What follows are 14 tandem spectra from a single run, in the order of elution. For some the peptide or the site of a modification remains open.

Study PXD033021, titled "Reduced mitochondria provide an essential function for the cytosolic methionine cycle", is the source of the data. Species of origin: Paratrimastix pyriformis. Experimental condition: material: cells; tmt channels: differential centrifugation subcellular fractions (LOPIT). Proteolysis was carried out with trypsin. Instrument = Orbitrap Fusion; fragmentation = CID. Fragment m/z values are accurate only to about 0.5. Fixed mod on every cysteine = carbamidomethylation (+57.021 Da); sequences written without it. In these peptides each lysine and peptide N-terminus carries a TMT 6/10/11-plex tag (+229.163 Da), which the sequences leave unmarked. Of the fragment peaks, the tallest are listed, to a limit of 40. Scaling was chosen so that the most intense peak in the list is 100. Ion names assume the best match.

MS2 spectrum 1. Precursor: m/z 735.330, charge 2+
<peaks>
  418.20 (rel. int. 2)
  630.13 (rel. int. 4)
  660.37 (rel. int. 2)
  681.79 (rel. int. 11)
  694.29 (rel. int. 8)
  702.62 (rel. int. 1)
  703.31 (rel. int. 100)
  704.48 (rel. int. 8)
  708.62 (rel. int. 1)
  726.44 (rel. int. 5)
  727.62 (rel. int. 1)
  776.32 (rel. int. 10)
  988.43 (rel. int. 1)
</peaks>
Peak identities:
- 418.20: y3
- 694.29: y5
- 776.32: b5
- 726.44: precursor-H2O^2
Interpretation: GTWSDM[Oxidation]ENER
Certainty: low
Could also be: -

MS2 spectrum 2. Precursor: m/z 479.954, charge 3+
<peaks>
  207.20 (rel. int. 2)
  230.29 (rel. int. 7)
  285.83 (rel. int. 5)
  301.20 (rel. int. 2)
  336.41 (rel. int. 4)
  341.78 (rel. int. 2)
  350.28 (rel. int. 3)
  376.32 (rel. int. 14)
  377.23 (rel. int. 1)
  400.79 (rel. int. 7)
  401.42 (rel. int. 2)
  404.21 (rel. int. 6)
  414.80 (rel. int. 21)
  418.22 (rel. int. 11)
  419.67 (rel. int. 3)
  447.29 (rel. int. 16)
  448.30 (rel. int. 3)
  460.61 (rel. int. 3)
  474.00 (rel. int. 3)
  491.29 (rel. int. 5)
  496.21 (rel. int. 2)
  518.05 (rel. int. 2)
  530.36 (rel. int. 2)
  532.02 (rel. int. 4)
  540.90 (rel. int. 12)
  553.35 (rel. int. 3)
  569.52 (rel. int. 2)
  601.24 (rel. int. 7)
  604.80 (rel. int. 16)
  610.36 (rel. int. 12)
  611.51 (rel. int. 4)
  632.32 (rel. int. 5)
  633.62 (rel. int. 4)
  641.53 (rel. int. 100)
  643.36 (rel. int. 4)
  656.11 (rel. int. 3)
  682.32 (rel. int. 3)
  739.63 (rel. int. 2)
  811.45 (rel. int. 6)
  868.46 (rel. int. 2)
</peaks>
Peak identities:
- 376.32: y1
- 447.29: y2
- 610.36: y3
- 868.46: y5
- 569.52: y7^2
- 301.20: b1
- 285.83: b3^2
- 350.28: b4^2
- 414.80: b5^2
- 532.02: b7^2
- 553.35: b3-NH3
- 811.45: b5-NH3
- 377.23: y1+i
- 448.30: y2+i
- 611.51: y3+i
Interpretation: AIREEYAK
Certainty: high
Could also be: -
Mods: only the fixed ones; Formula: C59[13C]8H110N14[15N]2O18; Source protein: peptidylprolyl isomerase (PAPYR_3706, A0ABQ8UNC5); Protein's organism: Paratrimastix pyriformis

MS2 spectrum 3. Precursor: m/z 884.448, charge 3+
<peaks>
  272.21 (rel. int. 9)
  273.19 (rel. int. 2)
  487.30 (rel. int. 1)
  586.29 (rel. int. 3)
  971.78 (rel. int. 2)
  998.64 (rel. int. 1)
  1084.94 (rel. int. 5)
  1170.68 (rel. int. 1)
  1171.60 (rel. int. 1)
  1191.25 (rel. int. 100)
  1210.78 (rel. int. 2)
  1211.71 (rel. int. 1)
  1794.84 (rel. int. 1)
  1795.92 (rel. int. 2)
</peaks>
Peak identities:
- 272.21: y2
- 487.30: b2
- 586.29: b3
- 998.64: b7
- 1210.78: b9
- 1084.94: b19^2
- 1211.71: b9+i
Interpretation: EQVPGEEPDRPAPAPAAPEPDPR
Certainty: fairly high
Could also be: -
Mods: only the fixed ones; Formula: C112[13C]4H180N31[15N]O39; Source protein: Lebercilin domain-containing protein (PAPYR_10270, A0ABQ8UAK1); Protein's organism: Paratrimastix pyriformis

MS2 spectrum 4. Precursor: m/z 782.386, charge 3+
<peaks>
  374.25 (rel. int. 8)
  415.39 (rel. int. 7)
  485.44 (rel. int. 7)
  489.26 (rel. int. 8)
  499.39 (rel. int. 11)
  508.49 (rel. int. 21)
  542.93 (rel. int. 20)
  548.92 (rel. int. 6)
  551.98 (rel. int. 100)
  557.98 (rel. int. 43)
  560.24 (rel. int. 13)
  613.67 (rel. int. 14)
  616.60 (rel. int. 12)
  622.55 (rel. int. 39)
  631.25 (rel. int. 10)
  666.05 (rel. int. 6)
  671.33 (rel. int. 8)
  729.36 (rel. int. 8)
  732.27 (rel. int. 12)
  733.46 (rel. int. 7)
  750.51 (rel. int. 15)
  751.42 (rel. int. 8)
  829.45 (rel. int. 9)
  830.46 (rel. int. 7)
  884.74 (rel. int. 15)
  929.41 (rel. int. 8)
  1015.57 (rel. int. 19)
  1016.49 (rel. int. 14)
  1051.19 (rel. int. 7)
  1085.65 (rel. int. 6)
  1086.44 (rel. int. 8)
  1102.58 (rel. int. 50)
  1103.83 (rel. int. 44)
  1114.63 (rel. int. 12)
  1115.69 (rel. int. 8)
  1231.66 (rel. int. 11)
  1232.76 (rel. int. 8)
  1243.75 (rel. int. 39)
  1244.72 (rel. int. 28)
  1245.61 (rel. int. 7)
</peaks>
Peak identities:
- 374.25: y4
- 489.26: y5
- 560.24: y6
- 631.25: y7
- 732.27: y8
- 1102.58: y12
- 551.98: y12^2
- 1231.66: y13
- 616.60: y13^2
- 666.05: y14^2
- 485.44: b3
- 671.33: b5
- 829.45: b7
- 1015.57: b9
- 508.49: b9^2
- 1114.63: b10
- 557.98: b10^2
- 1243.75: b11
- 622.55: b11^2
- 929.41: b18^2
- 542.93: y12-H2O^2
- 884.74: b17-H2O^2
- 733.46: y8+i
- 1016.49: b9+i
- 1115.69: b10+i
- 1232.76: y13+i
- 1244.72: b11+i
Interpretation: ALAGEGTGEVEPGSETAADGAAR
Certainty: high
Could also be: -
Mods: only the fixed ones; Formula: C93[13C]4H158N27[15N]O39; Source protein: Brefeldin A-inhibited guanine nucleotide-exchange protein 2 (PAPYR_459, A0ABQ8UZJ6); Protein's organism: Paratrimastix pyriformis

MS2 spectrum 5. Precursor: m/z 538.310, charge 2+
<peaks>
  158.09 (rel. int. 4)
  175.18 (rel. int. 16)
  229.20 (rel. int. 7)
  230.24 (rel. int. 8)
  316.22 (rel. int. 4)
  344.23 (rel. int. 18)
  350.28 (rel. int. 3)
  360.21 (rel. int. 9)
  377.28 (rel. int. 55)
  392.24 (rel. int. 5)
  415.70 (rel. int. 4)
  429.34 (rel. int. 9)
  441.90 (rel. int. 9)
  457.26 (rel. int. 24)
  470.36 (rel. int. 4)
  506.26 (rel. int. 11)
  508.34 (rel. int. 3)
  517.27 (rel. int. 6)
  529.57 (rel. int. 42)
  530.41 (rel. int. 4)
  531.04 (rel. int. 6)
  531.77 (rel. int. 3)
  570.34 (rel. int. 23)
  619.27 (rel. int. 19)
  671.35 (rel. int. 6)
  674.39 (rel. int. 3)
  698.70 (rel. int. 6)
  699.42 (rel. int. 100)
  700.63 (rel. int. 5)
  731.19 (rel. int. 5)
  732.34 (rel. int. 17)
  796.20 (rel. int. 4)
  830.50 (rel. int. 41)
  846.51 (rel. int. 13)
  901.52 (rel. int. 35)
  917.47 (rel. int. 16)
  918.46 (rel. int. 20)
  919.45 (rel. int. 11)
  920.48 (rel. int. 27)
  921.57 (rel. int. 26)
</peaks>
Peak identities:
- 175.18: y1
- 377.28: y3
- 506.26: y4
- 619.27: y5
- 732.34: y6
- 344.23: b1
- 457.26: b2
- 570.34: b3
- 699.42: b4
- 830.50: b5
- 901.52: b6
- 158.09: y1-NH3
- 229.20: y2-NH3
- 360.21: y3-NH3
- 316.22: a1
- 429.34: a2
- 529.57: precursor-H2O^2
Interpretation: NILEMAR
Certainty: high
Could also be: -
Mods: only the fixed ones; Formula: C43[13C]4H83N12[15N]O13S; Source protein: Nucleolar protein 56 (PAPYR_10545, A0ABQ8UBD6); Protein's organism: Paratrimastix pyriformis

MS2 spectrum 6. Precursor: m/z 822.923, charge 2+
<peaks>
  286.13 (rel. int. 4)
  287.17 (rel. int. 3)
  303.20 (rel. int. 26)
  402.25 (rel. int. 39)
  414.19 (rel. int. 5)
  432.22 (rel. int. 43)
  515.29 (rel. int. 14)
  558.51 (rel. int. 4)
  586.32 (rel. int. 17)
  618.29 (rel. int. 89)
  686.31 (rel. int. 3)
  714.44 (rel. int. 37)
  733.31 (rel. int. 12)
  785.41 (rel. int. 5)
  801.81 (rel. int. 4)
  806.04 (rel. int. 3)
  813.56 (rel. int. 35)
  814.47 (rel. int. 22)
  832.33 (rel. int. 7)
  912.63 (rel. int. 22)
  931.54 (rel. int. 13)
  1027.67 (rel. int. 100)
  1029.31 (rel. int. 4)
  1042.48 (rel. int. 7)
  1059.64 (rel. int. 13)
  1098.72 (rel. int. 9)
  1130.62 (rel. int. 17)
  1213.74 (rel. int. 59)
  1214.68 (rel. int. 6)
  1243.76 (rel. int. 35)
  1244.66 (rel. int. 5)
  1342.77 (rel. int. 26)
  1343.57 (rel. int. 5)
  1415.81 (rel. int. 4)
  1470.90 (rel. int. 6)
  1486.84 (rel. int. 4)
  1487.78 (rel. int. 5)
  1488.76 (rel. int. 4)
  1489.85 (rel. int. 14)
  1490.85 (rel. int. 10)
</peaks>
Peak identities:
- 303.20: y2
- 432.22: y3
- 618.29: y5
- 733.31: y6
- 832.33: y7
- 931.54: y8
- 1059.64: y9
- 1130.62: y10
- 1243.76: y11
- 402.25: b2
- 515.29: b3
- 586.32: b4
- 714.44: b5
- 813.56: b6
- 912.63: b7
- 1027.67: b8
- 1098.72: b9
- 1213.74: b10
- 1342.77: b11
- 1470.90: b12
- 286.13: y2-NH3
- 414.19: y3-H2O
- 1042.48: y9-NH3
- 558.51: a4
- 814.47: b6+i
- 1214.68: b10+i
- 1244.66: y11+i
Interpretation: GDLAQVVDADEQR
Certainty: high
Could also be: -
Mods: only the fixed ones; Formula: C65[13C]4H114N19[15N]O26; Source protein: Transcription elongation factor SPT5 (PAPYR_9632, A0ABQ8U7U9); Protein's organism: Paratrimastix pyriformis

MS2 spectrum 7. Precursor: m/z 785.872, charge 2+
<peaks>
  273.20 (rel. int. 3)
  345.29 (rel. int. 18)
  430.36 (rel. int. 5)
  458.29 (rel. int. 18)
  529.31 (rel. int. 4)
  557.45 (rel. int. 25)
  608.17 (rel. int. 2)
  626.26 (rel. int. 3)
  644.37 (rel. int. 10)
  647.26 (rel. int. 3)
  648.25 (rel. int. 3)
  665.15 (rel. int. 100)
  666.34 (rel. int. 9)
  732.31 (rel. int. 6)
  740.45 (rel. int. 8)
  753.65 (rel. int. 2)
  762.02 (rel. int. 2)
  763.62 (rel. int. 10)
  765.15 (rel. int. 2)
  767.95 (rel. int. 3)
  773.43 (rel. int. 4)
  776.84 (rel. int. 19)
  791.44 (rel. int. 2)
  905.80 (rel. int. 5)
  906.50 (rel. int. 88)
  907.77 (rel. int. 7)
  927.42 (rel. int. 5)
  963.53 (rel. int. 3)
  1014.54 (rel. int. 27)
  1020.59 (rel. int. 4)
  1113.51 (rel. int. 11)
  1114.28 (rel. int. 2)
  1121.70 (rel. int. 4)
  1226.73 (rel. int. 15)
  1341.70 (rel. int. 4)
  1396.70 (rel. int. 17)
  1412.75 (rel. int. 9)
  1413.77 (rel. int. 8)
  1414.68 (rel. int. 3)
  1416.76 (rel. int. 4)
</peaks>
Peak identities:
- 608.17: y5
- 665.15: y6
- 927.42: y8
- 1014.54: y9
- 1113.51: y10
- 1226.73: y11
- 345.29: b1
- 458.29: b2
- 644.37: b4
- 791.44: b5
- 906.50: b6
- 963.53: b7
- 1020.59: b8
- 1121.70: b9
- 1396.70: b11
- 273.20: y2-NH3
- 647.26: y6-H2O
- 648.25: y6-NH3
- 773.43: b5-H2O
- 430.36: a2
- 529.31: a3
- 763.62: a5
- 557.45: b3 or y10^2
- 776.84: precursor-H2O^2
- 666.34: y6+i
Interpretation: DLVSFDGGTCDR
Certainty: high
Could also be: -
Mods: only the fixed ones; Formula: C62[13C]4H104N17[15N]O24S; Source protein: Hapless 2 (PAPYR_8205, A0ABQ8UEL8); Protein's organism: Paratrimastix pyriformis

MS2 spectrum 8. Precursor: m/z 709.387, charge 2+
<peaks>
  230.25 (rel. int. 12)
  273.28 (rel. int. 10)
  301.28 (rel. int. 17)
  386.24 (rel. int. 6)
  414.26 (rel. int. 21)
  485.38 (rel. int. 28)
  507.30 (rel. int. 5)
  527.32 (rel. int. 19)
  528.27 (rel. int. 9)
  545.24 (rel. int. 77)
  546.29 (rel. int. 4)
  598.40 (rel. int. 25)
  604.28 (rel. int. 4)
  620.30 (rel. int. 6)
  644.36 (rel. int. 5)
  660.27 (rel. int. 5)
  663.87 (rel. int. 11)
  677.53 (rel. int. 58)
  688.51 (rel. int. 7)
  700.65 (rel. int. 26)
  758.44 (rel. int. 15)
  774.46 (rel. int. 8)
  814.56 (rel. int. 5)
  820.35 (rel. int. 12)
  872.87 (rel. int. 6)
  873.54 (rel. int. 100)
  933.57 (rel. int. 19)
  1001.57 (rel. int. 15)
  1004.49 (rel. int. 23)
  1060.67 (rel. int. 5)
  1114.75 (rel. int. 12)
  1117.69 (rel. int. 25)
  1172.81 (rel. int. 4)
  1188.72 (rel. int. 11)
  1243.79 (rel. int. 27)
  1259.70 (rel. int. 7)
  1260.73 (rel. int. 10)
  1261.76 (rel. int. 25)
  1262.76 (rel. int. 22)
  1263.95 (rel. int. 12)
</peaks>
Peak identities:
- 545.24: y4
- 660.27: y5
- 820.35: y6
- 933.57: y7
- 1004.49: y8
- 1117.69: y9
- 301.28: b1
- 414.26: b2
- 485.38: b3
- 598.40: b4
- 758.44: b5
- 873.54: b6
- 1001.57: b7
- 1114.75: b8
- 1243.79: b9
- 527.32: y4-H2O
- 273.28: a1
- 386.24: a2
- 700.65: precursor-H2O^2
- 546.29: y4+i
Interpretation: ALALCDQLER
Certainty: high
Could also be: -
Mods: only the fixed ones; Formula: C57[13C]4H105N16[15N]O19S; Source protein: Uncharacterized protein (PAPYR_3548, A0ABQ8UNZ8); Protein's organism: Paratrimastix pyriformis

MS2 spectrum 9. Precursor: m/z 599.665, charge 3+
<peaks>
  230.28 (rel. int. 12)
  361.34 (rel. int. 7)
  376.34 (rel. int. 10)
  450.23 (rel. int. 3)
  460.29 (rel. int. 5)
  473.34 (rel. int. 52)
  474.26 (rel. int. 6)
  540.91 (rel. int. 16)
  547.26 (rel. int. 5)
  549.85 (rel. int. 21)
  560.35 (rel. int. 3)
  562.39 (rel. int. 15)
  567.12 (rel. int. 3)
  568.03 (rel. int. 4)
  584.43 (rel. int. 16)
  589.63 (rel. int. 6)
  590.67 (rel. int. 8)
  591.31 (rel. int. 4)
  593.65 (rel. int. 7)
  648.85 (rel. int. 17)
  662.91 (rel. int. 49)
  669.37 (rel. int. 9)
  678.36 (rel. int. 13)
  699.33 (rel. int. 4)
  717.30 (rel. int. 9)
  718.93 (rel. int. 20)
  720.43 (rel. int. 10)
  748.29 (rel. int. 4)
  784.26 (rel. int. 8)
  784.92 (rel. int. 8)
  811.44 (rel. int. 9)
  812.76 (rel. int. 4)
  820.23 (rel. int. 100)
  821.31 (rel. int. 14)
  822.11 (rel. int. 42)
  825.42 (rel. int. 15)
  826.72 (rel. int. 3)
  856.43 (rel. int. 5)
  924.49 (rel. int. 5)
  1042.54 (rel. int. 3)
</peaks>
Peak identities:
- 376.34: y1
- 473.34: y2
- 717.30: y4
- 560.35: y7^2
- 669.37: y9^2
- 718.93: y10^2
- 361.34: b1
- 460.29: b2
- 547.26: b3
- 678.36: b4
- 825.42: b5
- 924.49: b6
- 540.91: b7^2
- 662.91: b9^2
- 584.43: y3-H2O
- 699.33: y4-H2O
- 856.43: y5-NH3
- 593.65: precursor-H2O^3
- 474.26: y2+i
Interpretation: MVSMFVRDEPK
Certainty: high
Could also be: -
Mods: only the fixed ones; Formula: C74[13C]8H135N17[15N]2O21S2; Source protein: NAD(P) transhydrogenase, mitochondrial (PAPYR_8461, B0F474); Protein's organism: Paratrimastix pyriformis

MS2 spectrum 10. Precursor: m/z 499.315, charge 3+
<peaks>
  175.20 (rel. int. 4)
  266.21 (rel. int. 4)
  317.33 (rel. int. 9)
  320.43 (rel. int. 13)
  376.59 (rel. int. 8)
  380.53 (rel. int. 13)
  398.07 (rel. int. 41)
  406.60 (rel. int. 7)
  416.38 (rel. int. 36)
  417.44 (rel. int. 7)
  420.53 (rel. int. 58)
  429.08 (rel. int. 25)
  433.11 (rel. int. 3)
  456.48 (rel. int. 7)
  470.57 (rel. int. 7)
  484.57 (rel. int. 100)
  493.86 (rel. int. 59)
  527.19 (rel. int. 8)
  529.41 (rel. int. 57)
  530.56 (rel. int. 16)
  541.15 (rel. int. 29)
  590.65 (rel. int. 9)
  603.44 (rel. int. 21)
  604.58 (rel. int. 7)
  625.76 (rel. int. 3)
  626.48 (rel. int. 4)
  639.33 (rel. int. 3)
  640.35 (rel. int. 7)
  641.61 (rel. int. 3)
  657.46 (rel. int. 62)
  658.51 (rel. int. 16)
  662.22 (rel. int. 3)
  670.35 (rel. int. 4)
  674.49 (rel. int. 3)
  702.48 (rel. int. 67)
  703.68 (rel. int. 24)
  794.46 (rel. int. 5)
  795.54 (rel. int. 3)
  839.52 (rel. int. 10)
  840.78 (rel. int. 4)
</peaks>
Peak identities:
- 175.20: y1
- 317.33: y3
- 416.38: y4
- 529.41: y5
- 657.46: y6
- 794.46: y7
- 398.07: y7^2
- 456.48: b2
- 603.44: b3
- 702.48: b4
- 839.52: b5
- 420.53: b5^2
- 484.57: b6^2
- 541.15: b7^2
- 590.65: b8^2
- 674.49: a4
- 417.44: y4+i
- 530.56: y5+i
- 604.58: b3+i
- 658.51: y6+i
- 703.68: b4+i
- 795.54: y7+i
Interpretation: LIFVHQIVAAR
Certainty: high
Could also be: -
Mods: only the fixed ones; Formula: C68[13C]4H119N18[15N]O15

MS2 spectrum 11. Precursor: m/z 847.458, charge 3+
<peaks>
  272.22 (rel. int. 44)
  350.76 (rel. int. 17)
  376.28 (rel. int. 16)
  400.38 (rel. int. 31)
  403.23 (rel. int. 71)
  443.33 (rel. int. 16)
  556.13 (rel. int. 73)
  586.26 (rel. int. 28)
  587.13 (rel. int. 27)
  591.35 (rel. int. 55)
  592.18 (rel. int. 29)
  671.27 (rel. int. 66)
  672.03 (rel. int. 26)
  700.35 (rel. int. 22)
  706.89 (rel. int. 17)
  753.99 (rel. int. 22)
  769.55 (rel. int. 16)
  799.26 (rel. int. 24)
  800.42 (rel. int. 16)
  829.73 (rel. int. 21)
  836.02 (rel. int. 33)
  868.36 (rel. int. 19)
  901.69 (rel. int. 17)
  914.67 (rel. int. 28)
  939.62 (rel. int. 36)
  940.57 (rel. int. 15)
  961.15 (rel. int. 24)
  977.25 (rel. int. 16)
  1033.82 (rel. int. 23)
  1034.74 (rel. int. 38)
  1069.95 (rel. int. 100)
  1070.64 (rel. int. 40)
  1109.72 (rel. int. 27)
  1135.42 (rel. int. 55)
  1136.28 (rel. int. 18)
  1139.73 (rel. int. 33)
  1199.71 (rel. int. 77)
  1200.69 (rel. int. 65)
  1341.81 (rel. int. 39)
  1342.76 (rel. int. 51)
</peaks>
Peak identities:
- 272.22: y2
- 403.23: y3
- 1341.81: y12
- 671.27: y12^2
- 706.89: y13^2
- 700.35: b6
- 350.76: b6^2
- 400.38: b7^2
- 914.67: b8
- 1199.71: b11
- 1069.95: b20^2
- 1135.42: b21^2
- 591.35: b11-H2O^2
- 1200.69: b11+i
Interpretation: ASGGVVVDLTAPQVDTDVLAMPR
Certainty: fairly high
Could also be: -
Mods: only the fixed ones; Formula: C107[13C]4H187N28[15N]O36S; Source protein: DNA double-strand break repair Rad50 ATPase (PAPYR_7338, A0ABQ8UHA0); Protein's organism: Paratrimastix pyriformis

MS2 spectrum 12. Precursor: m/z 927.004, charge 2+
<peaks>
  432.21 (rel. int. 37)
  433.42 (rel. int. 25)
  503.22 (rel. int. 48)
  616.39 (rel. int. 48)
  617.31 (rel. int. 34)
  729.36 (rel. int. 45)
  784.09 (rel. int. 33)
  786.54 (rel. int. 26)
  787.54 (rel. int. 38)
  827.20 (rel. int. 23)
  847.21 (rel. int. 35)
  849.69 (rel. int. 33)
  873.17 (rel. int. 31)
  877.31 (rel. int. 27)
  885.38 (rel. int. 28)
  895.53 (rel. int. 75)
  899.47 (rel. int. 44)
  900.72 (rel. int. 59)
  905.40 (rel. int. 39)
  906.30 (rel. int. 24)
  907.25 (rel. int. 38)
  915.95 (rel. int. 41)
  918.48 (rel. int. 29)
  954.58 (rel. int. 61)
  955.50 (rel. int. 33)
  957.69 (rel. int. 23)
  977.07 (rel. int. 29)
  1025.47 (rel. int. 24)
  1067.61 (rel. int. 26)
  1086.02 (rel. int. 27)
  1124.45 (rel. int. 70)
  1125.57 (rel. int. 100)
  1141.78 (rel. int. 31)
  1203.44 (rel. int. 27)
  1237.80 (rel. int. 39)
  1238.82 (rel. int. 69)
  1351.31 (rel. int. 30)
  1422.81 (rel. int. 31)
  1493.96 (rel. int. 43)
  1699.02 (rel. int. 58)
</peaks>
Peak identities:
- 784.09: y7
- 954.58: y9
- 1067.61: y10
- 1124.45: y11
- 432.21: b2
- 503.22: b3
- 616.39: b4
- 729.36: b5
- 786.54: b6
- 899.47: b7
- 955.50: y9+i
Interpretation: MAALLGLGLAYCGTGR
Certainty: fairly high
Could also be: -
Mods: only the fixed ones; Formula: C78[13C]4H138N21[15N]O22S2; Source protein: 26S proteasome non-ATPase regulatory subunit 2 (PAPYR_8540, A0ABQ8UAF9); Protein's organism: Paratrimastix pyriformis

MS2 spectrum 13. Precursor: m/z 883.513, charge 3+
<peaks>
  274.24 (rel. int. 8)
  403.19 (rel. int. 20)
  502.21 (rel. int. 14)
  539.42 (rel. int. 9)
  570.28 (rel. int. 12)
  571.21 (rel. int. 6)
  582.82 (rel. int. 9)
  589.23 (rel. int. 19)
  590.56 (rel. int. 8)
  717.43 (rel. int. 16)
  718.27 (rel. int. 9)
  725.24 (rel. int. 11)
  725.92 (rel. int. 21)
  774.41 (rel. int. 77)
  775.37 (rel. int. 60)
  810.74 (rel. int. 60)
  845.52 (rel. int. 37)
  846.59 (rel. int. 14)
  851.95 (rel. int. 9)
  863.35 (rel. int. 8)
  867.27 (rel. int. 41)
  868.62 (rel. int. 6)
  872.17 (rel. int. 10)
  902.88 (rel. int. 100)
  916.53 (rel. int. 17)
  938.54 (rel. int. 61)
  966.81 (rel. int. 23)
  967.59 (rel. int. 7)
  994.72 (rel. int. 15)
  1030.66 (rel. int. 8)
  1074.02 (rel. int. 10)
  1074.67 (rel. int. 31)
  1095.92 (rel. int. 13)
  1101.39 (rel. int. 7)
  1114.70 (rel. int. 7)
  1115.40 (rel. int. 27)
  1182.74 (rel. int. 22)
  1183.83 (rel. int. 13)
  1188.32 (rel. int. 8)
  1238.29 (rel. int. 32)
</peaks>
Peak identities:
- 274.24: y2
- 403.19: y3
- 502.21: y4
- 589.23: y5
- 717.43: y6
- 774.41: y7
- 845.52: y8
- 916.53: y9
- 570.28: b4
- 994.72: b8
- 1095.92: b9
- 1182.74: b10
- 810.74: b15^2
- 867.27: b16^2
- 902.88: b17^2
- 938.54: b18^2
- 966.81: b19^2
- 1030.66: b20^2
- 1074.02: b21^2
- 1188.32: b23^2
- 1114.70: b22-H2O^2
- 725.24: y15-H2O^2 or b13^2
- 718.27: y6+i
- 846.59: y8+i
- 1183.83: b10+i
Interpretation: ATPAPLTLTSPAVVALAAGQSVEVR
Certainty: high
Could also be: -
Mods: only the fixed ones; Formula: C115[13C]4H203N30[15N]O36; Source protein: Choice-of-anchor D domain (PAPYR_2452, A0ABQ8URC5); Protein's organism: Paratrimastix pyriformis

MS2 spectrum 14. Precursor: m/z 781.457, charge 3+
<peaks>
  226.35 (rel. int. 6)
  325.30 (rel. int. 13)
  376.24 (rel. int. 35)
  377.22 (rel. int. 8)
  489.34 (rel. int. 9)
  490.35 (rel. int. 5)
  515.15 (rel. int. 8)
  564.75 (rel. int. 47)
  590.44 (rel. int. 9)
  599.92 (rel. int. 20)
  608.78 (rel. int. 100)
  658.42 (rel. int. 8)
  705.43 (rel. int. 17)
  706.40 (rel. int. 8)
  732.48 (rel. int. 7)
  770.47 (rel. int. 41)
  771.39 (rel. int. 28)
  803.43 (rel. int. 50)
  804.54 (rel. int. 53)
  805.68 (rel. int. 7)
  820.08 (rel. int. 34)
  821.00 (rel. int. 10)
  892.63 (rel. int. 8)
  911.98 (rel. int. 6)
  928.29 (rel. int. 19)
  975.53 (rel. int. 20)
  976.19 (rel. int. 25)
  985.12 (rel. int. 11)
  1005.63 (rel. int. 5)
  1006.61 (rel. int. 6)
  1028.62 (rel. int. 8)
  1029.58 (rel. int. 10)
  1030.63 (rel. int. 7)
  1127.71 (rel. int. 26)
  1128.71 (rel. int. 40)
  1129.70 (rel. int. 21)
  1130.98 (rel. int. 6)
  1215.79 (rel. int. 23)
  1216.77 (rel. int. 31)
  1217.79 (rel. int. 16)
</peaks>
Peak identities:
- 376.24: y1
- 489.34: y2
- 590.44: y3
- 705.43: y4
- 1005.63: y6
- 1215.79: y8
- 608.78: y8^2
- 770.47: y11^2
- 490.35: b2
- 732.48: b4
- 803.43: b5
- 1028.62: b7
- 1127.71: b8
- 564.75: b8^2
- 706.40: y4+i
Interpretation: FIELAPQVPINWDTIK
Certainty: high
Could also be: -
Mods: only the fixed ones; Formula: C106[13C]8H178N22[15N]2O28; Source protein: Intraflagellar transport protein 80 (PAPYR_3950, A0ABQ8UN38); Protein's organism: Paratrimastix pyriformis